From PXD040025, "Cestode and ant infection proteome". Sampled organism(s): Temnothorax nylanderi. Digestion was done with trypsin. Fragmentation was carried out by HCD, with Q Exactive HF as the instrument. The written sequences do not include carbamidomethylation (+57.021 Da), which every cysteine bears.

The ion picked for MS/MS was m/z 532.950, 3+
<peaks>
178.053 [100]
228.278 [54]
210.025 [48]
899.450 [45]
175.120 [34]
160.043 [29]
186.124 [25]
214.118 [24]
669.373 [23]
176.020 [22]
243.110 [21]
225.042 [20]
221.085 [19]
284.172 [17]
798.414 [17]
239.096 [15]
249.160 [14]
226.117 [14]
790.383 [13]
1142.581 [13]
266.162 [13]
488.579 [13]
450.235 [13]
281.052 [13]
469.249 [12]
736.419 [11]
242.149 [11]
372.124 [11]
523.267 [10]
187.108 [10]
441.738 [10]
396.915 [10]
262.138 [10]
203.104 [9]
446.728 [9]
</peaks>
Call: VNQIGSVTESINAHK (high, 99%)
Modifications: none
Formula: C67H113N21O24
Monoisotopic mass: 1595.8267 Da
Explained intensity: 28%
Stretches of unproven order: V1-N2, Q3-I4, G5-V7, S10-I11, N12-A13, H14-K15
What each peak is:
<peaks>
178.053 [100] n/a
228.278 [54] n/a
210.025 [48] n/a
899.450 [45] y8
175.120 [34] n/a
160.043 [29] n/a
186.124 [25] a2
214.118 [24] b2
669.373 [23] y6
176.020 [22] n/a
243.110 [21] n/a
225.042 [20] n/a
221.085 [19] n/a
284.172 [17] y2
798.414 [17] y7
239.096 [15] n/a
249.160 [14] n/a
226.117 [14] n/a
790.383 [13] n/a
1142.581 [13] y11
266.162 [13] y2-H2O
488.579 [13] n/a
450.235 [13] y8++
281.052 [13] n/a
469.249 [12] y4
736.419 [11] n/a
242.149 [11] n/a
372.124 [11] n/a
523.267 [10] n/a
187.108 [10] n/a
441.738 [10] n/a
396.915 [10] n/a
262.138 [10] n/a
203.104 [9] n/a
446.728 [9] n/a
</peaks>